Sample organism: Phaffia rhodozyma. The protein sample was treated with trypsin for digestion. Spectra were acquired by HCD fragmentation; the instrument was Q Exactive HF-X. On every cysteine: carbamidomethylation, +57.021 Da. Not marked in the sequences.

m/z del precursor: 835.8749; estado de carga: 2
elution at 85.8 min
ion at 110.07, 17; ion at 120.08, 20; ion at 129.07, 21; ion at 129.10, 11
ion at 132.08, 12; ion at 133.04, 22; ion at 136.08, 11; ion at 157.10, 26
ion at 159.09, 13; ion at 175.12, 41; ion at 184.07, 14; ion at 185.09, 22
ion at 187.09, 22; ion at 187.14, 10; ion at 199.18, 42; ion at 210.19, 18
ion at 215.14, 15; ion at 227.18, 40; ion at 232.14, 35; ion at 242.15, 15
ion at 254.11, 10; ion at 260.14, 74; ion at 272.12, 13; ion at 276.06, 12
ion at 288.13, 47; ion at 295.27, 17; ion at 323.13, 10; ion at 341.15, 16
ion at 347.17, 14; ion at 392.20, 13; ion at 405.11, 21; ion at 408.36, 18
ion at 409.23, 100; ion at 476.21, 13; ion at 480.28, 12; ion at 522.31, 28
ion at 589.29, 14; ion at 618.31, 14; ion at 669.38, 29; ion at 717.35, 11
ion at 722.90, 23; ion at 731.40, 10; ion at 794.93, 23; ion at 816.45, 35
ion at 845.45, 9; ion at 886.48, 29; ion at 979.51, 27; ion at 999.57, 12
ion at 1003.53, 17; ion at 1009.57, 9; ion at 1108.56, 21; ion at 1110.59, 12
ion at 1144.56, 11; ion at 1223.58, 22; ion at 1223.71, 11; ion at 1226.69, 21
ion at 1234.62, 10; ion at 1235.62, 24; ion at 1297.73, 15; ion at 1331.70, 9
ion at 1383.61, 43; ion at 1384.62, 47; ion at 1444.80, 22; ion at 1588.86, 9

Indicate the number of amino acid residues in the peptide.
It has 12 residues.

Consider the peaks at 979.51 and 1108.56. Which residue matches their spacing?
The step is 129.05; glutamate (E) has residue mass 129.04 and matches it.

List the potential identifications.
TWCDEYFFLPHR
Posterior probability: 99%
Next best: none

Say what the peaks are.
{"110.07": "Imm-H", "120.08": "Imm-F", "133.04": "Imm-C(cam)", "136.08": "Imm-Y", "159.09": "Imm-W", "175.12": "y1", "260.14": "a2", "288.13": "b2", "392.20": "y3-NH3", "405.11": "internal CDE", "409.23": "y3", "522.31": "y4", "669.38": "y5", "816.45": "y6", "979.51": "y7", "1108.56": "y8", "1223.58": "y9", "1383.61": "y10", "1384.62": "y10 13C"}

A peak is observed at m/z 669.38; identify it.
Ion: y5. m/z: 669.38. Corresponds to the last 5 residues (FLPHR), charge 1+.